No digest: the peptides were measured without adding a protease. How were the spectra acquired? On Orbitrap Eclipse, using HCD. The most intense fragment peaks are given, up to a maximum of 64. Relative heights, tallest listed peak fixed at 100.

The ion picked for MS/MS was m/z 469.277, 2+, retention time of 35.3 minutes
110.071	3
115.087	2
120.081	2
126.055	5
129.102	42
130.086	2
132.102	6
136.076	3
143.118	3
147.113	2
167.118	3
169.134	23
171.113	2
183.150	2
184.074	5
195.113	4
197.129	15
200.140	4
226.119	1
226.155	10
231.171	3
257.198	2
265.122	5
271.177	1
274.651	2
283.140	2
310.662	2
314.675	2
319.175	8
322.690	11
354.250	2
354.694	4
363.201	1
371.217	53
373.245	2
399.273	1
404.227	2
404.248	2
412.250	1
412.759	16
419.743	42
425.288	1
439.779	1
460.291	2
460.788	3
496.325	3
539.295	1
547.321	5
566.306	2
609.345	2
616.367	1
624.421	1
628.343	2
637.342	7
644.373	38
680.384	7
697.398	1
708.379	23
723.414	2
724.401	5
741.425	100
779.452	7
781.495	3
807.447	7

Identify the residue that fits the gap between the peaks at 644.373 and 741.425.
The spacing of 97.052 matches proline (P), whose residue mass is 97.053.

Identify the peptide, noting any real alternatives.
VPPPSTRAL, secure

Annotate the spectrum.
132.102 (y_1) | 167.118 (int(PP-CO)) | 169.134 (a_2) | 195.113 (int(PP)) | 197.129 (b_2) | 322.690 (y_6 2+) | 371.217 (y_7 2+) | 419.743 (y_8 2+) | 460.291 (y_4) | 539.295 (int(PPSTR)) | 547.321 (y_5) | 644.373 (y_6) | 723.414 (y_7-H2O) | 724.401 (y_7-NH3) | 741.425 (y_7)

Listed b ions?
b2.